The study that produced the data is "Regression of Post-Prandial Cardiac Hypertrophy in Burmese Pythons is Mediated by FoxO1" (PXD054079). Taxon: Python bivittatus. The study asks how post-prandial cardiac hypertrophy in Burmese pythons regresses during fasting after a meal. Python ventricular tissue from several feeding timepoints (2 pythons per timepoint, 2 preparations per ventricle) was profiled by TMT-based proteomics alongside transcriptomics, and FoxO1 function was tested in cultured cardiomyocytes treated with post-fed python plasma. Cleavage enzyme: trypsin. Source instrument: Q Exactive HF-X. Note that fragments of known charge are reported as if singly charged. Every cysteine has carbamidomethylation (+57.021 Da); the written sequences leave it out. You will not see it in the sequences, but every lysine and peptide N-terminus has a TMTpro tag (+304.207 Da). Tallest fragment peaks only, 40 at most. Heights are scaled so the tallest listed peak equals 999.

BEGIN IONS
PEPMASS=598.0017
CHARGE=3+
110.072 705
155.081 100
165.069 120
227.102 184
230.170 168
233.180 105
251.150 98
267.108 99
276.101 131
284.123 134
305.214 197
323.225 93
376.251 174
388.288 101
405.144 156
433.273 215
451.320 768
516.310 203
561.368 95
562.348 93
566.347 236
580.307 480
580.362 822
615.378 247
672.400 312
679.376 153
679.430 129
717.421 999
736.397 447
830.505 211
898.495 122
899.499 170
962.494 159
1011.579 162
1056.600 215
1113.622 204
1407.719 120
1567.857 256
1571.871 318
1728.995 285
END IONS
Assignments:
* 451.32 = y1 +K
* 580.36 = y2 +E
* 717.42 = y3 +H
* 830.51 = y4 +L
* 1056.60 = y6 +PE
* 1113.62 = y7 +G
* 376.25 = b1 +A
* 433.27 = b2 +G
* 580.31 = b3 +M(+15.99)
* 679.38 = b4 +V
* 736.40 = b5 +G
* 962.49 = b7 +PE
* 562.35 = y2-H2O
* 516.31 = b3-CH4SO
* 615.38 = b4-CH4SO
* 672.40 = b5-CH4SO
* 898.50 = b7-CH4SO
* 1011.58 = b8-CH4SO
* 155.08 = internal GP
* 227.10 = internal PE
* 251.15 = internal LH
* 267.11 = internal HE
* 284.12 = internal GPE
* 110.07 = immonium H
* 305.21 = cleaved tag
Best match: AGM(+15.99)VGPELHEK
Probability correct: 99%
Next best: none close
Calculated mass: 1790.9846 Da; Explained intensity: 75%; Source protein: Plectin isoform X1 (LOC103048428, A0A9F3QTW4); Organism: Python bivittatus; Stretches of unproven order: P6-E7